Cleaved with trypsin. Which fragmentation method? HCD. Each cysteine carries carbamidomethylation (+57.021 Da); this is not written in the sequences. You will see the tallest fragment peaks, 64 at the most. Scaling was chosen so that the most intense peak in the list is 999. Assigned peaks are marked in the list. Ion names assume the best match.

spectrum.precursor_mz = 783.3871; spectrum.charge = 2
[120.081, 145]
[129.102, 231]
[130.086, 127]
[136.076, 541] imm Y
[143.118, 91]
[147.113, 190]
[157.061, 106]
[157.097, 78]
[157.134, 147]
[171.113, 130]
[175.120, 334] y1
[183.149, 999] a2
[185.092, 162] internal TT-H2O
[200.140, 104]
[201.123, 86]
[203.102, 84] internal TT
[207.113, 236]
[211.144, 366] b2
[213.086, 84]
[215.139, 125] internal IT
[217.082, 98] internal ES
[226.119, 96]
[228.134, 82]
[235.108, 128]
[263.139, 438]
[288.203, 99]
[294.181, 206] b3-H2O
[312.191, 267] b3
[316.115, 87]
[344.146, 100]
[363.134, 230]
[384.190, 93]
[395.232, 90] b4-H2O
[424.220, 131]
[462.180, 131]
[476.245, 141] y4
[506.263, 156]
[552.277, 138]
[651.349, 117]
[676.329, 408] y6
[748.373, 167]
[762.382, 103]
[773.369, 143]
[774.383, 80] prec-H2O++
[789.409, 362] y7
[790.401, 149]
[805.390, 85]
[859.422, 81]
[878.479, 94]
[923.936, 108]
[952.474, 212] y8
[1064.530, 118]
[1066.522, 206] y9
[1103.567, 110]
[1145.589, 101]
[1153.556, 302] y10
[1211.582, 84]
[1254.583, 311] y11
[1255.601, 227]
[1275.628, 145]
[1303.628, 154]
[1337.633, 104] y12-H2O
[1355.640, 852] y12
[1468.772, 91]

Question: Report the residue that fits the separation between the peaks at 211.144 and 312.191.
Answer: The gap is 101.047, which matches threonine (T), residue mass 101.048.

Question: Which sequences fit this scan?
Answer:
- PITTSNYLAESVDR (very likely)